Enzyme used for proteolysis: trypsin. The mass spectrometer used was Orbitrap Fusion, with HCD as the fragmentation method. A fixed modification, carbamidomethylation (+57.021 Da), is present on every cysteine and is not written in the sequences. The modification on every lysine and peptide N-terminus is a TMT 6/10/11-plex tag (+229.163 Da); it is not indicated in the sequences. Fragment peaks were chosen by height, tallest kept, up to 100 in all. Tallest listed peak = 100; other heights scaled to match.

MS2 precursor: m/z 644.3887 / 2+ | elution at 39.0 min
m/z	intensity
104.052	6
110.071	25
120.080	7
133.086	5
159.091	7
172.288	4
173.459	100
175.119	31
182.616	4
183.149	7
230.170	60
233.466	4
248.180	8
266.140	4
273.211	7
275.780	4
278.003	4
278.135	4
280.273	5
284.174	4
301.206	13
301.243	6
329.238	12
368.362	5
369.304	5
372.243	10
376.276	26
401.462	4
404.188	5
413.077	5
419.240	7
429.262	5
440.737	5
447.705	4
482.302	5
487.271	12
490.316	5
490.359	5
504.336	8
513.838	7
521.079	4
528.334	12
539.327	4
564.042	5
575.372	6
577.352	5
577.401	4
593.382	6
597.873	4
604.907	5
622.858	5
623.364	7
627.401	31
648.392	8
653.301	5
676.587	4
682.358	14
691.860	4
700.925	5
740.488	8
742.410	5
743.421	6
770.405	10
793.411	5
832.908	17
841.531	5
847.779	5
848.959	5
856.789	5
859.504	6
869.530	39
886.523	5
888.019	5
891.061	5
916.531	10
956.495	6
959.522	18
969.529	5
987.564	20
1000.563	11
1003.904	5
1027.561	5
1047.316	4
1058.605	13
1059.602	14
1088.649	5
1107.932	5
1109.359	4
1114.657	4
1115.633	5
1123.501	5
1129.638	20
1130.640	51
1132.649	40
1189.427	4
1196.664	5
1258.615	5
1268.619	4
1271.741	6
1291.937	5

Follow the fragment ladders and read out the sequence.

At charge 2+, a precursor m/z of 644.3887 gives a neutral mass of 1286.763 Da.

y ladder (C-terminus first), start = water + proton (19.018):
y1 175.119: +156.101 = R
y3 419.240: +244.121 = a gap that may be F + P, or L/I + M (this step gives no order)
y? 859.504: +440.264 = a gap that this step does not resolve
y? 916.531: +57.027 = G
y? 987.564: +71.033 = A
From the last y ion up to MH+: 300.21 = A with the terminal +229.16

For the b series, read from the N-terminus and start from a proton (1.007):
b1 301.206: +300.199 = A with the terminal +229.16
b2 372.243: +71.037 = A
b3 429.262: +57.019 = G
b4 528.334: +99.072 = V
b5 627.401: +99.067 = V
b6 740.488: +113.087 = L/I
b7 869.530: +129.042 = E
b8 1000.563: +131.033 = M
Step from the last b ion to MH+ less water: 269.20 = a gap that may be L/I + R (this step gives no order)

The complement of y 175.119 lies 113.10 from b 1000.563: L/I

AAGVVLEMIR is the matched peptide, and its calculated mass is 1286.758 Da. The masses do not tell L from I, so that choice is not read from the ladders.

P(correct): 99%
Peak annotations: 230.170 cleaved tag, 869.530 b7, 175.119 y1, 627.401 b5, 987.564 y9, 301.206 b1, 528.334 b4, 1000.563 b8, 372.243 b2, 916.531 y8, 740.488 b6, 273.211 a1, 419.240 y3, 859.504 y7, 104.052 Imm-M, 429.262 b3, 841.531 a7